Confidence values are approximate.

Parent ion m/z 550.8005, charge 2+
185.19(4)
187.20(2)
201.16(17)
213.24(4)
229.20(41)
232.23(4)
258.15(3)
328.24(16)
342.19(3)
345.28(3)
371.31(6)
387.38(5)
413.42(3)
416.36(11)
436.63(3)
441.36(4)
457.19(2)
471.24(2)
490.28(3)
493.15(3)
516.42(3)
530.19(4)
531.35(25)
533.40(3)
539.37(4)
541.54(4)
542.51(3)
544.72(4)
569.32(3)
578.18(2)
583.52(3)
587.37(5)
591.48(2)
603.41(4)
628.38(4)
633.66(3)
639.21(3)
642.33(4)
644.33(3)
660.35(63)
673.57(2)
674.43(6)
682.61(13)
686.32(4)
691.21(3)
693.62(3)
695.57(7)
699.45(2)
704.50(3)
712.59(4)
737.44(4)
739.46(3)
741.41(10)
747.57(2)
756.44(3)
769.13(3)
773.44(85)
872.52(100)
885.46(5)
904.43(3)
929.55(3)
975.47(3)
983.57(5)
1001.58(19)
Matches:
1. VEVLEDAIGR (prob. 99%)
Formula: C47H81N13O17
Intensity explained: 69%
Order not shown by the fragments: G9-R10
Interpreted peaks:
201.16 a2
229.20 b2
232.23 y2
328.24 b3
345.28 y3
413.42 a4
416.36 y4
441.36 b4
531.35 y5
642.33 y6-H2O
660.35 y6
773.44 y7
872.52 y8
983.57 y9-H2O
1001.58 y9

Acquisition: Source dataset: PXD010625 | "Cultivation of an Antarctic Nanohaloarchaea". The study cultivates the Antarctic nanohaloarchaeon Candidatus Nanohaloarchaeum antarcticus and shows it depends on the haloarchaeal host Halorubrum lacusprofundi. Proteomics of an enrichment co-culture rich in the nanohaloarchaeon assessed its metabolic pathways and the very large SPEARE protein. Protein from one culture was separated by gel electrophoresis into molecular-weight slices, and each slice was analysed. Conditions of this sample: run type: fraction series; organism: Candidatus Nanohaloarchaeum antarcticus with Halorubrum lacusprofundi (enrichment co-culture); material: cells (whole cell protein extract); extract: SDS-PAGE gel slice, in-gel trypsin digest; fraction: gel slice below 52 kDa. Digestion was done with trypsin. Acquisition was done on Orbitrap Fusion Lumos. Fragment m/z values are accurate only to about 0.5.